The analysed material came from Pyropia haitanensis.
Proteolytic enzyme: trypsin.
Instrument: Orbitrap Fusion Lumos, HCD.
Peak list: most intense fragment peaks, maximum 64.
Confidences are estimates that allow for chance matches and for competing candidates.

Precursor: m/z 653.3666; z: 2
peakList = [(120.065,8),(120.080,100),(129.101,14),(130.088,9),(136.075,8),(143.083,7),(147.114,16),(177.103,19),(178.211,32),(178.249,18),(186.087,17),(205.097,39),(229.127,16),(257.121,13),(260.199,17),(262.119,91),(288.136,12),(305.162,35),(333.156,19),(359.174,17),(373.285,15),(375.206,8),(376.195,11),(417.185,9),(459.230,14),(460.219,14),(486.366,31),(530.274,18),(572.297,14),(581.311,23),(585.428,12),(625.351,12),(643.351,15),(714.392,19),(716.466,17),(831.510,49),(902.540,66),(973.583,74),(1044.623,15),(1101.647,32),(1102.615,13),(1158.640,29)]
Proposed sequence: FGGAAADMVLLLK
Assignment confidence: 0.99
Modified residues: none
Monoisotopic mass: 1304.7162 Da
Matched intensity: 71%
Bond coverage: 12 of 12
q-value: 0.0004
Observed mass: 1304.719 Da
Residues whose order the peaks leave open: none
Explained peaks:
mz,ion
120.080,imm F
262.119,b3
973.583,y9
902.540,y8
831.510,y7
205.097,b2
305.162,a4
1101.647,y11
486.366,y4
1158.640,y12
333.156,b4
177.103,a2
186.087,internal-GGA
716.466,y6
260.199,y2
147.114,y1
373.285,y3
1044.623,y10
459.230,internal-DMVL
585.428,y5
130.088,y1-NH3
143.083,internal-AA